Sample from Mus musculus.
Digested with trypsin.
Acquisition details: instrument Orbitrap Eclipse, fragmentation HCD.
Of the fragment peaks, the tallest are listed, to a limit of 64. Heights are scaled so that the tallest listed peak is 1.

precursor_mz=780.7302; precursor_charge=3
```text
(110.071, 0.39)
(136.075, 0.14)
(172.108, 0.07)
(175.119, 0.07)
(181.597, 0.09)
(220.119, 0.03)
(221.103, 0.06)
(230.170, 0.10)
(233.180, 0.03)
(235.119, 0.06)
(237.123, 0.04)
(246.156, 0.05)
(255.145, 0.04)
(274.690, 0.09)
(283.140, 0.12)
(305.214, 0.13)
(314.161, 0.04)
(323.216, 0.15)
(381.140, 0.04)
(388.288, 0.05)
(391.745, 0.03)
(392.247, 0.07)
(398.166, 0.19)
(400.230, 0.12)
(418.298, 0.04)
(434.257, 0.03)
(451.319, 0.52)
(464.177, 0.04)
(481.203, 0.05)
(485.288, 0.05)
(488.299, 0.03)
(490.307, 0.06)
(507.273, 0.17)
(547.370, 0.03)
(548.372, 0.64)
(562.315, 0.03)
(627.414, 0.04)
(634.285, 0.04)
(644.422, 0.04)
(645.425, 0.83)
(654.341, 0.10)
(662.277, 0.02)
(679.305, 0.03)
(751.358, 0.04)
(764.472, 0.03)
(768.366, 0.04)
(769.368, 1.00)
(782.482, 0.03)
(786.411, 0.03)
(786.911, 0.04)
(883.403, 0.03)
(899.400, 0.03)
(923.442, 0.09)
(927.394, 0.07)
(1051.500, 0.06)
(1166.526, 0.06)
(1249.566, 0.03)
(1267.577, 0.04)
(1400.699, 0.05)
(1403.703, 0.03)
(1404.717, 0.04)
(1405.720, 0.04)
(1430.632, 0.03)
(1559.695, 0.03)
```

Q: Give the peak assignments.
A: 451.319 = y1 | 548.372 = y2 | 274.690 = y2++ | 645.425 = y3 | 323.216 = y3++ | 782.482 = y4 | 391.745 = y4++ | 786.411 = y11++ | 392.247 = b1 | 507.273 = b2 | 654.341 = b3 | 769.368 = b4 | 923.442 = b6 | 1051.500 = b7 | 1166.526 = b8 | 1267.577 = b9 | 1430.632 = b10 | 627.414 = y3-H2O | 764.472 = y4-H2O | 1400.699 = y9-NH3 | 751.358 = b4-H2O | 1249.566 = b9-H2O | 235.119 = internal HP | 283.140 = internal PGQ | 398.166 = internal DPGQ | 662.277 = internal PGQDTY | 110.071 = imm H | 136.075 = imm Y | 305.214 = whole tag | 786.911 = y11++ 13C

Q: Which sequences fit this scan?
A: (+304.21)-SDFDPGQDTYQHPPK(+304.21)
Est. probability: 0.99

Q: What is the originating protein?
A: Aconitate hydratase, mitochondrial (Aco2, Q99KI0), residues 535 to 549.

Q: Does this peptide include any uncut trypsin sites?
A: Missed cleavages: none.

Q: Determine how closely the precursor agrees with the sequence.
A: The calculated m/z comes out at 780.7299, for an error of +0.4 ppm.